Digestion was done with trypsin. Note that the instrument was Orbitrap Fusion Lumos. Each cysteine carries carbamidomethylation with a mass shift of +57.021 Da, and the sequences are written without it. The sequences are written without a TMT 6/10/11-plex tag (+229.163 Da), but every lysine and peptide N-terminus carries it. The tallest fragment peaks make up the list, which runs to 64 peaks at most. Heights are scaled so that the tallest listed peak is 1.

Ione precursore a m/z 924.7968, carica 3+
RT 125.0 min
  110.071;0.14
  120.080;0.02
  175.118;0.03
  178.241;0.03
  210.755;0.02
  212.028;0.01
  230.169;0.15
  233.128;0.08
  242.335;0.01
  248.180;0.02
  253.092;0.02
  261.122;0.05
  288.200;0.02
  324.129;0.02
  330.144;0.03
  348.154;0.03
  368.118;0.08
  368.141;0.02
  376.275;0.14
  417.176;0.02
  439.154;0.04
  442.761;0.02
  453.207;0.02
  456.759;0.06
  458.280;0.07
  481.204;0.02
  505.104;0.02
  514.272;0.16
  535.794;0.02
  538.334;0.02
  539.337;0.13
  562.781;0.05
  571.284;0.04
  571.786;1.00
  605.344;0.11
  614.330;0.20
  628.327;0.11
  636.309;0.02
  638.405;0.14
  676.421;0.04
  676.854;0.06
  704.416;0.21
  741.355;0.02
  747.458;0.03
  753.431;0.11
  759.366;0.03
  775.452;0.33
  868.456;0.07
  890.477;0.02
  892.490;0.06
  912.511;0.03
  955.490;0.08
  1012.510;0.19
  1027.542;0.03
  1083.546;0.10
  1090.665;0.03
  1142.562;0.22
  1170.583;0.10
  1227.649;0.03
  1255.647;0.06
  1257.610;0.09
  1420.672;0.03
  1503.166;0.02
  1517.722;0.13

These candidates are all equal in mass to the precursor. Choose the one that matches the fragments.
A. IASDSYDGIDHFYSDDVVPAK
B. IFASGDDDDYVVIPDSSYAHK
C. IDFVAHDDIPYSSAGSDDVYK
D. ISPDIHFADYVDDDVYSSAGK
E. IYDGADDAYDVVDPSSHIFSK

IDFVAHDDIPYSSAGSDDVYK, listed as C.

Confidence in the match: 99%
Interpreted peaks: 571.786 is b8++, 775.452 is b5, 1142.562 is b8, 704.416 is b4, 1012.510 is y7, 514.272 is b7++, 230.169 is whole tag, 376.275 is y1, 110.071 is immonium H, 638.405 is y3, 539.337 is y2, 1517.722 is y12, 628.327 is b9++, 605.344 is b3, 753.431 is y4, 1083.546 is y8, 1170.583 is y9, 1257.610 is y10, 368.118 is internal HDD, 233.128 is internal PY-CO, 955.490 is y6, 458.280 is b2, 868.456 is y5, 676.854 is b10++, 1255.647 is b9, 456.759 is b6++, 562.781 is b8-H2O++, 261.122 is internal PY, 439.154 is internal AHDD, 676.421 is a4, 348.154 is internal PYS, 1027.542 is b7, 1420.672 is y11, 1227.649 is a9, 912.511 is b6, 759.366 is y12++, 330.144 is internal PYS-H2O, 747.458 is a5, 481.204 is internal HDDI, 253.092 is internal HD, 324.129 is internal AHD, 120.080 is immonium F